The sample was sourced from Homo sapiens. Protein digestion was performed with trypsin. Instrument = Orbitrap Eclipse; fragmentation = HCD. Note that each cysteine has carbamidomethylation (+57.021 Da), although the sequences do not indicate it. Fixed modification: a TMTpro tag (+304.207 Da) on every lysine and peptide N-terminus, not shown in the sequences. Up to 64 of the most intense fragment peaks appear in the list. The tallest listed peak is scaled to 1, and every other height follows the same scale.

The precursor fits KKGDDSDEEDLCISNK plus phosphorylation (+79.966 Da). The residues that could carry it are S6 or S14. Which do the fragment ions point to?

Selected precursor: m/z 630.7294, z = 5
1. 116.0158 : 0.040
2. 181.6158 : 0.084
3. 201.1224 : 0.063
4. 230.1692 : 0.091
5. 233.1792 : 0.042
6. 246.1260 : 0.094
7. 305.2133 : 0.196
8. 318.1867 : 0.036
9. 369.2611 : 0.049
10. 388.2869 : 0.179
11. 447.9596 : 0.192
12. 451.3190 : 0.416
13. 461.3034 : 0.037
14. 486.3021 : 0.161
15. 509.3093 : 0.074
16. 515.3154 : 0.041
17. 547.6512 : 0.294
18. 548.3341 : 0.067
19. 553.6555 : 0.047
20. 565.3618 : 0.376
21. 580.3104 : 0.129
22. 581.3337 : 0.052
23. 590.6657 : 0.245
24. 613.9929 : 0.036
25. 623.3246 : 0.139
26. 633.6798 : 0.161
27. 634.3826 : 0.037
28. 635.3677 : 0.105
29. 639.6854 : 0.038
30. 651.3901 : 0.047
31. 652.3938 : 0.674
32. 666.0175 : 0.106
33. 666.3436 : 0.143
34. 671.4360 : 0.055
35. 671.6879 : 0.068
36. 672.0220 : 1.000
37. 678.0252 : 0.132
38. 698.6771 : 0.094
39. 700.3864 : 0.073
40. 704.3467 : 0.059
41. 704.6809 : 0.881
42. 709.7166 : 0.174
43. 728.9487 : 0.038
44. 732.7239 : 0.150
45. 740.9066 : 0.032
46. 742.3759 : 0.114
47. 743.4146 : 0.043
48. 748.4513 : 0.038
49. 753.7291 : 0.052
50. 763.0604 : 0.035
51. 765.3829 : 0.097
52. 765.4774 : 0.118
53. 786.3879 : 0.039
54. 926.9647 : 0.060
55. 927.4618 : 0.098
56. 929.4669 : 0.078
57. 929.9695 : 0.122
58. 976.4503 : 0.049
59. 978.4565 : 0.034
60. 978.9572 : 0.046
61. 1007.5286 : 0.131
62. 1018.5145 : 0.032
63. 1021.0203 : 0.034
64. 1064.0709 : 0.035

The modification is assigned to S6: KKGDDS(ph)DEEDLCISNK. The assignment to S6 agrees with y3 at 652.3938, b9(3+) at 666.3436 and b10(3+) at 704.6809, while the assignment to S14 does not.

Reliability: very high
Fragment ions: 451.3190 is y1, 565.3618 is y2, 652.3938 is y3, 765.4774 is y4, 369.2611 is b1(2+), 671.4360 is b4(2+), 447.9596 is b4(3+), 728.9487 is b5(2+), 486.3021 is b5(3+), 580.3104 is b7(3+), 623.3246 is b8(3+), 666.3436 is b9(3+), 704.6809 is b10(3+), 742.3759 is b11(3+), 548.3341 is y2-17, 634.3826 is y3-18, 635.3677 is y3-17, 318.1867 is y3-17(2+), 748.4513 is y4-17, 1007.5286 is b10-98(2+), 1064.0709 is b11-98(2+), 201.1224 is int IS, 305.2133 is tag ion